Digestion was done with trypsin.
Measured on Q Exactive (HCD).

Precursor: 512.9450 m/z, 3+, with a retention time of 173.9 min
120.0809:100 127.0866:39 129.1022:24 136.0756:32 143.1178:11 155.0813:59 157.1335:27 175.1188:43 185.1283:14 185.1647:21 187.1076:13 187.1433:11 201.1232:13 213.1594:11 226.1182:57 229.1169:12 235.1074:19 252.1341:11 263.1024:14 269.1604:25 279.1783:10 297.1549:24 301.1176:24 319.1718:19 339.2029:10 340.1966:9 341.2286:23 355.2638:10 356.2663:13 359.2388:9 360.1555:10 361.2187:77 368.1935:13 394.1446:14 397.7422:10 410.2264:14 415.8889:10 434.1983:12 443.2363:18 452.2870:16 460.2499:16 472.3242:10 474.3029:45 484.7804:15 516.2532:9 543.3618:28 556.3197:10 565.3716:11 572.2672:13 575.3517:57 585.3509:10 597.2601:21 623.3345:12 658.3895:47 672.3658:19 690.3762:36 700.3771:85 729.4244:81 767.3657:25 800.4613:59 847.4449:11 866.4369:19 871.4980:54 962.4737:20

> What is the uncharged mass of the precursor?
The value is 1535.813 Da, the product of (m/z − 1.00728) and 3.

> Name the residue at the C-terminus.
Arginine, i.e. R.

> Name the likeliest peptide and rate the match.
ALRPFDFDTLSVR (near certain, 99%)

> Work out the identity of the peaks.
175.12 → y1
361.22 → y3
474.30 → y4
575.35 → y5
690.38 → y6
185.13 → b2
341.23 → b3
585.35 → b5
700.38 → b6
847.44 → b7
962.47 → b8
672.37 → y6-H2O
157.13 → a2
360.16 → PFD internal
516.25 → RPFD internal
120.08 → imm. F

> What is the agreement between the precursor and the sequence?
Calculated m/z: 512.9438; error: +2.3 ppm.

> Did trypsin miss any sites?
Zero.